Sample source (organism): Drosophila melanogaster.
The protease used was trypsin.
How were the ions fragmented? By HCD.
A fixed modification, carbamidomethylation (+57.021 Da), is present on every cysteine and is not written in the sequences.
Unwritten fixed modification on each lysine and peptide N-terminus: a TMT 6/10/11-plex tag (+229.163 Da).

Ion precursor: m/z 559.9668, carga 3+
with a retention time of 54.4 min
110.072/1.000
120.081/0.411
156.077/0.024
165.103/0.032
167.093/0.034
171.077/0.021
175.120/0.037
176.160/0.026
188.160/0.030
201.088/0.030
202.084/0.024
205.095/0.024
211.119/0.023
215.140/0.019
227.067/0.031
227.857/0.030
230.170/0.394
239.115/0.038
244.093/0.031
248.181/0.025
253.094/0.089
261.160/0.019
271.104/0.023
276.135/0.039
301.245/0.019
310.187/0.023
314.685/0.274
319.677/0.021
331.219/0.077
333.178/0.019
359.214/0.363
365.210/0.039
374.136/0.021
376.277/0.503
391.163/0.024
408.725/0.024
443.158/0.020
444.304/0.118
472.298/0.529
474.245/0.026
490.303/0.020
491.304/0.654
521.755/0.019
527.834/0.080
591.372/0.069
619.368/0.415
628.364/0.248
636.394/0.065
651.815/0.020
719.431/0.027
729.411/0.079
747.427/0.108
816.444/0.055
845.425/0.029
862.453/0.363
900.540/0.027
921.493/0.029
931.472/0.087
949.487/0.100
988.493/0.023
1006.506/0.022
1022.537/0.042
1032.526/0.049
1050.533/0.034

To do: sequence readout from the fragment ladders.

Since the precursor at m/z 559.9668 has charge 3+, its neutral mass is 1676.879 Da.

The y series goes from the C-terminus, and its starting value is water plus a proton (19.018):
y1 376.277: +357.259 = K(+229.16)
y2 491.304: +115.027 = D
y3 628.364: +137.060 = H
y4 729.411: +101.047 = T
y5 816.444: +87.033 = S
y6 931.472: +115.028 = D
Subtracting the last y ion from MH+: 746.41 = residues left unassigned

b-ion series, N-terminus onward, starting at 1.007 (a proton):
b1 359.214: +358.207 = E with the terminal +229.16
b2 472.298: +113.084 = L/I
b3 619.368: +147.070 = F
b4 747.427: +128.059 = Q
b5 862.453: +115.026 = D
b6 949.487: +87.034 = S
b7 1050.533: +101.046 = T
Delta mass, final b ion to full peptide (MH+ minus water): 609.34 = residues left unassigned

The matched sequence, EIFQDSTHDK, has a theoretical mass of 1676.878 Da. The ladders do not distinguish L from I.

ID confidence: confident, 99%
Peak assignments: Imm-H 110.072, Imm-F 120.081, internal TH-CO 211.119, intact tag 230.170, internal TH 239.115, internal QD 244.093, internal HD 253.094, internal IF 261.160, internal FQ 276.135, y3++ 314.685, a1+ 331.219, b1+ 359.214, y4++ 365.210, y1+ 376.277, internal FQD 391.163, y5++ 408.725, a2+ 444.304, b2+ 472.298, y2+ 491.304, y7-NH3++ 521.755, a3+ 591.372, b3+ 619.368, y3+ 628.364, b9++ 651.815, a4+ 719.431, y4+ 729.411, b4+ 747.427, y5+ 816.444, b5-NH3+ 845.425, b5+ 862.453, a6+ 921.493, y6+ 931.472, b6+ 949.487, a7+ 1022.537, b7-H2O+ 1032.526, b7+ 1050.533